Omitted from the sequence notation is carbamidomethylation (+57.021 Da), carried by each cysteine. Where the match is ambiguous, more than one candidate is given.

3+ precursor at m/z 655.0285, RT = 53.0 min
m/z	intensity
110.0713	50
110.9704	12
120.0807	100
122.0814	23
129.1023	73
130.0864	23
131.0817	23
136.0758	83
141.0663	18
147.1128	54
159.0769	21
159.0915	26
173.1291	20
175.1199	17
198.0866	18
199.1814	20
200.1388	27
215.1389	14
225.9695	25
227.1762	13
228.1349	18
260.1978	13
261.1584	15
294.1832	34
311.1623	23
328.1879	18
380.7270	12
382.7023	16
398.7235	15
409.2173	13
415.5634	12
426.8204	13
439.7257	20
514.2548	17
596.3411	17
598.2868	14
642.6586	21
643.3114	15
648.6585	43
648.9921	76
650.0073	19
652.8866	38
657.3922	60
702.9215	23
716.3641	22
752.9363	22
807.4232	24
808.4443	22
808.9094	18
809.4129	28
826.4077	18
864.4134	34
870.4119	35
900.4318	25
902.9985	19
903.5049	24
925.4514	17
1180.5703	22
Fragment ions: y1 = 147.1128; y2 = 261.1584; y2²⁺ = 131.0817; y6 = 657.3922; y11²⁺ = 596.3411; y12²⁺ = 652.8866; y17²⁺ = 902.9985; b2 = 159.0769; b16²⁺ = 808.4443; y1-H2O = 129.1023; y1-NH3 = 130.0864; b2-H2O = 141.0663; b3-H2O = 198.0866; Imm-H = 110.0713; y17²⁺ 13C = 903.5049
Candidate: GTGDQTVLNVAHIPVLSNK
Confidence: probable, 90%
Precursor error: +5.2 ppm; Measured neutral mass: 1962.064 Da

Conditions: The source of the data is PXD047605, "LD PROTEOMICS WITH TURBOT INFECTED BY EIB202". The sample was prepared from Scophthalmus maximus. The sample: material: liver lipid droplets; time: 48 hours post-injection; treatment: PBS injection (control). Digestion of the proteins employed trypsin. Fragmentation by HCD; spectra measured on Q Exactive HF.